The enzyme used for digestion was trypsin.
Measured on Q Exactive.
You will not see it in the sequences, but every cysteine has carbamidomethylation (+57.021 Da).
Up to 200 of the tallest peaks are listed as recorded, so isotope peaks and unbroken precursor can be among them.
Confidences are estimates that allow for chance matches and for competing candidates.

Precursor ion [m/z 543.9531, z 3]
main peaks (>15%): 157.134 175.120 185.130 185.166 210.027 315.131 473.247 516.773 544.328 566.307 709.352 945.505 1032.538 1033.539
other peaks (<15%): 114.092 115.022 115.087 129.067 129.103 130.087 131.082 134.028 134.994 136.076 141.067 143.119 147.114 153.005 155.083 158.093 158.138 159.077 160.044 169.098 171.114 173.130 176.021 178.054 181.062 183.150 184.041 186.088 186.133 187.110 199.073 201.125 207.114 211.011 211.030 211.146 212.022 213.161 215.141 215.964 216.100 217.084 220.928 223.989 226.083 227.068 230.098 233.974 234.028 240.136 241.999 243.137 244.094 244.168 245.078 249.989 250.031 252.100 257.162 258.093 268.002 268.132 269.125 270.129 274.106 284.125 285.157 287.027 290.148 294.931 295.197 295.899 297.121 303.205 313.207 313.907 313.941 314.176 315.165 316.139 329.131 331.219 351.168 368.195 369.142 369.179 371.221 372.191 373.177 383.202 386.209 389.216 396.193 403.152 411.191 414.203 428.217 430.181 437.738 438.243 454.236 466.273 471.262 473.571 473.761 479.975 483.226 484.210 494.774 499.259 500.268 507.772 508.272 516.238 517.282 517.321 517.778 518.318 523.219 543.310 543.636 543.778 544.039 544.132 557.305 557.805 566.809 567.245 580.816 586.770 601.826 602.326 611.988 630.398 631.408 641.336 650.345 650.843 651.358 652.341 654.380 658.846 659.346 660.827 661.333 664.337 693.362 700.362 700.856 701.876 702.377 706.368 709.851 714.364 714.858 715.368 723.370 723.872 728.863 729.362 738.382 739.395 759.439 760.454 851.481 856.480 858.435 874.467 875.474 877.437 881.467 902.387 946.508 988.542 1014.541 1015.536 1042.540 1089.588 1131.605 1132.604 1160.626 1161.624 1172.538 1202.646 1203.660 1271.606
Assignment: AIENAVSADEIKVDR (firm)
PTMs: none; Intensity explained: 59%; Backbone bonds with an ion: 12 of 14; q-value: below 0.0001; Order not fixed by the main ion series: A1-I2, I11-K12
Interpreted peaks:
* 131.082 = int. SA-CO
* 141.067 = int. SA-H2O
* 143.119 = int. AV-CO
* 157.134 = a2
* 158.093 = y1-NH3
* 158.138 = a2 isotope
* 159.077 = int. SA
* 169.098 = int. VS-H2O
* 171.114 = int. AV
* 175.120 = y1
* 185.130 = b2
* 186.088 = int. NA
* 186.133 = b2 isotope
* 187.110 = int. VS
* 215.141 = int. IE-CO
* 216.100 = int. EN-CO
* 217.084 = int. DE-CO
* 226.083 = int. EN-H2O
* 227.068 = int. DE-H2O
* 243.137 = int. IE
* 244.094 = int. EN
* 245.078 = int. DE
* 274.106 = int. SAD
* 285.157 = int. NAV
* 290.148 = y2
* 297.121 = int. ENA-H2O
* 314.176 = b3
* 315.131 = int. ENA
* 371.221 = y6-H2O++
* 372.191 = y3-NH3
* 373.177 = int. VSAD
* 389.216 = y3
* 411.191 = b4-NH3
* 414.203 = int. ENAV
* 428.217 = b4
* 437.738 = y7++
* 438.243 = y7++ isotope
* 471.262 = a5
* 499.259 = b5
* 507.772 = y9-H2O++
* 508.272 = y9-H2O++ isotope
* 516.773 = y9++
* 557.305 = y10-H2O++
* 557.805 = y10-H2O++ isotope
* 566.307 = y10++
* 566.809 = y10++ isotope
* 601.826 = y11++
* 602.326 = y11++ isotope
* 630.398 = y5
* 658.846 = y12++
* 659.346 = y12++ isotope
* 714.364 = y13-H2O++
* 714.858 = y13-NH3++
* 723.370 = y13++
* 723.872 = y13++ isotope
* 738.382 = b8-H2O
* 759.439 = y6
* 874.467 = y7
* 875.474 = y7 isotope
* 945.505 = y8
* 946.508 = y8 isotope
* 1032.538 = y9
* 1033.539 = y9 isotope
* 1131.605 = y10
* 1132.604 = y10 isotope
* 1202.646 = y11